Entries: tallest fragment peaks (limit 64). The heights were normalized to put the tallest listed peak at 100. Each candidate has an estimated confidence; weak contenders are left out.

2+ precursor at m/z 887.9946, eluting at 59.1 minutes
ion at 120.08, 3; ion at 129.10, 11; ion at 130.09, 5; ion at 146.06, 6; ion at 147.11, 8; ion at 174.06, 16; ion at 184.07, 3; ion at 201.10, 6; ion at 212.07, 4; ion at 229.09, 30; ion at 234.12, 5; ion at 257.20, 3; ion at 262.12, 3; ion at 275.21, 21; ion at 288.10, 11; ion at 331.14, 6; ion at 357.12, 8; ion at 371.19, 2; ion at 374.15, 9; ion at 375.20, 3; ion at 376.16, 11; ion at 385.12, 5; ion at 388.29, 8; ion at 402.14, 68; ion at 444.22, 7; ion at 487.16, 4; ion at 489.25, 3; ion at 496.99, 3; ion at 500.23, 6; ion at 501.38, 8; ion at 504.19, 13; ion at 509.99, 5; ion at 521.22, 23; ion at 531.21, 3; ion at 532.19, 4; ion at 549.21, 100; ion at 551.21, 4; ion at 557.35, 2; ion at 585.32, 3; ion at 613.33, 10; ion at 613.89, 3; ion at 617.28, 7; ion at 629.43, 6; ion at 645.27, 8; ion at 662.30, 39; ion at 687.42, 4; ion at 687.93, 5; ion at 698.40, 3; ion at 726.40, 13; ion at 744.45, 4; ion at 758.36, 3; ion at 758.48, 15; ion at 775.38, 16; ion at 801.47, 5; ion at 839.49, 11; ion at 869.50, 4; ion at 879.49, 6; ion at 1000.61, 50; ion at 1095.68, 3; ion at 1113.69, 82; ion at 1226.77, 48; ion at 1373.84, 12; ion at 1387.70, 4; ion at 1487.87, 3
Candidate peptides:
#1 (ac)-MNNFILLEEQLIKK, high, 99%
Precursor error: +2.7 ppm | Intensity explained: 87% | Taxon: Homo sapiens
Fragment ions:
120.08	F immonium
129.10	y1-H2O
130.09	y1-NH3
146.06	a1
147.11	y1
174.06	b1
201.10	internal NN-CO
229.09	internal NN
234.12	internal NF-CO
257.20	y2-H2O
262.12	internal NF
275.21	y2
288.10	b2
371.19	internal EQL
374.15	a3
375.20	internal NFI
376.16	internal NNF
385.12	b3-NH3
388.29	y3
402.14	b3
489.25	internal NNFI
500.23	internal LEEQ
501.38	y4
521.22	a4
531.21	b4-H2O
532.19	b4-NH3
549.21	b4
557.35	y9++
613.89	y10++
629.43	y5
645.27	b5-NH3
662.30	b5
687.42	y11++
687.93	y11++ 13C
744.45	y12++
758.36	b6-NH3
758.48	y6
775.38	b6
801.47	y13++
869.50	y7-H2O
879.49	precursor-NH3++
1000.61	y8
1095.68	y9-H2O
1113.69	y9
1226.77	y10
1373.84	y11
1387.70	b11
1487.87	y12

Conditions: The sample derives from Homo sapiens. Protease used: trypsin. Fragmented using HCD.